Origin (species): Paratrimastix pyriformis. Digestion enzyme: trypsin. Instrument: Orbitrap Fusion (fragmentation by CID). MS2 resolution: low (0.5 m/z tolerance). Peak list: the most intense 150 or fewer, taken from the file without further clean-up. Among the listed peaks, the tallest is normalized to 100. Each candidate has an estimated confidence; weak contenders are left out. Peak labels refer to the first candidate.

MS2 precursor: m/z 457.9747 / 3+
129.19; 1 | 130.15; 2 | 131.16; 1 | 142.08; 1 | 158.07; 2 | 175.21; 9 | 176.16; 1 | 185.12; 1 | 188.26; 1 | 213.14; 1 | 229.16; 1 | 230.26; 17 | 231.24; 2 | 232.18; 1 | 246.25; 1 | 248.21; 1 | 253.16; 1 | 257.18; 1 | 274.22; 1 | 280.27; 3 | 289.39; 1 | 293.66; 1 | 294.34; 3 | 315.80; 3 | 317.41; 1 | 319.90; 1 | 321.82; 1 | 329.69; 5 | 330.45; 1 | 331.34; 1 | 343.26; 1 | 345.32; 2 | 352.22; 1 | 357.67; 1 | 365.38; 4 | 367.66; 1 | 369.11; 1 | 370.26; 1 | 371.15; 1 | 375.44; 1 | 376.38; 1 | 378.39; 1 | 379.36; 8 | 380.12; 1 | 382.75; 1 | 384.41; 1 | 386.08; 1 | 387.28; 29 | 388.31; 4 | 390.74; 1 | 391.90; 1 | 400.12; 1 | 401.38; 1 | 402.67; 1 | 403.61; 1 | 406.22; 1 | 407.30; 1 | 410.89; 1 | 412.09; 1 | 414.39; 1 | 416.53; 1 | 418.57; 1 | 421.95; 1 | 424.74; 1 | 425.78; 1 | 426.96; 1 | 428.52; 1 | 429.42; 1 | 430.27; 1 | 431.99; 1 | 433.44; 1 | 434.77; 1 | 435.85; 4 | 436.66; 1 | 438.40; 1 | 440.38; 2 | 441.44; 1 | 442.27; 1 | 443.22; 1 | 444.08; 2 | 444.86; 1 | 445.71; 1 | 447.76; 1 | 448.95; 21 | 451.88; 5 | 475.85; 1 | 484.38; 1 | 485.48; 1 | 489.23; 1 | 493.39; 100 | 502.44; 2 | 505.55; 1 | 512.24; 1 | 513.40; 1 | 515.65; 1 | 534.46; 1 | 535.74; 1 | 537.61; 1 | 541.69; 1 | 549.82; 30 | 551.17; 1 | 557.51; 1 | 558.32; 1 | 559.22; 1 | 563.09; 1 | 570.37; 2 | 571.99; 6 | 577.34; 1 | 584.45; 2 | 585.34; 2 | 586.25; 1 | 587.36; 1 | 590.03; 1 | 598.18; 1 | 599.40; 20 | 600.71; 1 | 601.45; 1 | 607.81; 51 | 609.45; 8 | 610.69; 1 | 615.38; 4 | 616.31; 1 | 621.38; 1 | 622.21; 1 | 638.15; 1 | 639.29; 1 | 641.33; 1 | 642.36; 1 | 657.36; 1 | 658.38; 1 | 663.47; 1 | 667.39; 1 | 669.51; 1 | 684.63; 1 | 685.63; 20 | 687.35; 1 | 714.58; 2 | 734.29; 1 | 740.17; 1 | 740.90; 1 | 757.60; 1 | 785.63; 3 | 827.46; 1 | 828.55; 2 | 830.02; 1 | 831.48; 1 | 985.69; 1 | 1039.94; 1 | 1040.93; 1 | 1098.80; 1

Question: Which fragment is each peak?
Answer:
175.21  y(1)
387.28  y(3)
502.44  y(4)
615.38  y(5)
785.63  y(7)
294.34  b(1)^2
329.69  b(2)^2
379.36  b(3)^2
435.85  b(4)^2
493.39  b(5)^2
549.82  b(6)^2
599.40  b(7)^2
388.31  y(3) isotope
616.31  y(5) isotope

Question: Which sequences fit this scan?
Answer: (+229.16)-K(+229.16)AVLDIVR
Posterior probability: 90%
Other contenders: (+229.16)-K(+229.16)GILDLVR (confidence 5%)
The evidence is split between these peptides.

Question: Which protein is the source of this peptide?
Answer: Uncharacterized protein (PAPYR_4804, A0ABQ8UJ80), residues 58 to 65.